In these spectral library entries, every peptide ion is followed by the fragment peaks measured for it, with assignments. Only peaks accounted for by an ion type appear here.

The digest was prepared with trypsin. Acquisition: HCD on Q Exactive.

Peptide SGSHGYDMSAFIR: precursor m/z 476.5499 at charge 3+
104.05: 348 [imm. M]
110.07: 261 [imm. H]
120.08: 1000 [imm. F]
131.08: 157 [internal SA-CO]
136.08: 417 [imm. Y]
158.09: 70 [y1-NH3]
159.08: 107 [internal SA]
175.12: 419 [y1]
271.18: 119 [y2-NH3]
288.20: 357 [y2]
306.14: 67 [internal SAF]
352.64: 63 [b7^2+]
369.15: 85 [b4]
426.17: 87 [b5]
435.27: 535 [y3]
473.18: 75 [internal HGYD]
506.31: 529 [y4]
589.23: 79 [b6]
593.34: 714 [y5]
704.26: 554 [b7]
724.38: 78 [y6]
835.30: 96 [b8]
904.32: 75 [b9-H2O]
Estimated probability: 99%

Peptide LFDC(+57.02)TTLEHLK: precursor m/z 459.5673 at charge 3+
102.06: 78 [imm. E]
110.07: 390 [imm. H]
120.08: 1000 [imm. F]
129.10: 164 [y1-H2O]
130.09: 145 [y1-NH3]
133.04: 129 [imm. C(cam)]
147.11: 223 [y1]
233.17: 290 [a2]
260.20: 124 [y2]
261.16: 75 [b2]
380.19: 93 [internal LEH]
397.26: 129 [y3]
526.30: 144 [y4]
639.39: 185 [y5]
740.43: 195 [y6]
841.48: 241 [y7]
1001.50: 78 [y8]
Estimated probability: 99%

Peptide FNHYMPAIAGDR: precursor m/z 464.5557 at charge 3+
104.05: 93 [imm. M]
110.07: 783 [imm. H]
120.08: 180 [imm. F]
136.08: 341 [imm. Y]
141.10: 66 [internal PA-CO]
158.09: 68 [y1-NH3]
169.10: 73 [internal PA]
175.12: 428 [y1]
347.17: 408 [y3]
399.18: 200 [b3]
401.18: 63 [y4-NH3]
418.21: 1000 [y4]
531.29: 478 [y5]
534.25: 80 [a4]
546.22: 51 [internal NHYM]
562.24: 220 [b4]
602.33: 187 [y6]
693.28: 271 [b5]
699.38: 112 [y7]
861.37: 206 [b7]
Estimated probability: 99%

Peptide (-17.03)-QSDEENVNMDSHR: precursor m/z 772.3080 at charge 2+
102.06: 134 [imm. E]
175.12: 208 [y1]
216.10: 41 [internal EN-CO]
241.08: 55 [internal EE-H2O]
244.09: 40 [internal EN]
245.08: 274 [internal DE]
259.09: 70 [internal EE]
296.09: 69 [b3-H2O]
312.18: 95 [y2]
314.10: 156 [b3]
356.11: 100 [internal DEE-H2O]
374.12: 74 [internal DEE]
399.21: 307 [y3]
415.15: 95 [a4]
425.13: 82 [b4-H2O]
443.14: 324 [b4]
486.72: 72 [y8^2+]
514.24: 284 [y4]
542.73: 39 [y9-NH3^2+]
551.24: 48 [y9^2+]
554.17: 98 [b5-H2O]
572.18: 189 [b5]
606.76: 38 [y10-H2O^2+]
607.25: 60 [y10-NH3^2+]
615.76: 47 [y10^2+]
645.28: 276 [y5]
668.22: 47 [b6-H2O]
669.20: 48 [b6-NH3]
686.23: 104 [b6]
741.31: 54 [y6-H2O]
742.30: 88 [y6-NH3]
759.32: 1000 [y6]
763.30: 73 [precursor-H2O^2+]
763.80: 294 [precursor-NH3^2+]
767.29: 49 [b7-H2O]
785.30: 231 [b7]
858.39: 351 [y7]
955.41: 74 [y8-NH3]
972.43: 429 [y8]
1084.45: 63 [y9-NH3]
1101.48: 142 [y9]
Estimated probability: 99%

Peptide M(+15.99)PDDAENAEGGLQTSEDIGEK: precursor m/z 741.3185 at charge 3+
101.07: 137 [imm. Q]
102.06: 433 [imm. E]
129.10: 114 [y1-H2O]
130.09: 75 [y1-NH3]
143.12: 79 [internal GL-CO]
147.11: 273 [y1]
171.11: 70 [internal GL]
187.07: 66 [internal DA]
213.09: 60 [internal PD]
228.13: 73 [internal GGL]
242.15: 74 [internal LQ]
244.09: 133 [internal EN]
258.11: 65 [internal AEG]
328.11: 54 [internal PDD]
332.11: 64 [internal SED]
333.18: 434 [y3]
356.19: 57 [internal GGLQ]
399.15: 107 [internal PDDA]
415.19: 62 [internal EDIG]
446.26: 283 [y4]
494.73: 248 [y9-H2O^2+]
503.74: 70 [y9^2+]
546.19: 111 [b5]
561.29: 223 [y5]
675.23: 109 [b6]
690.33: 91 [y6]
777.36: 514 [y7]
789.27: 312 [b7]
843.29: 103 [b8-NH3]
860.31: 353 [b8]
878.41: 1000 [y8]
988.46: 135 [y9-H2O]
989.45: 512 [y9-NH3]
1006.47: 515 [y9]
1085.40: 125 [b11-H2O]
1086.36: 205 [b11-NH3]
1103.40: 410 [b11]
1233.59: 268 [y12]
Estimated probability: 98%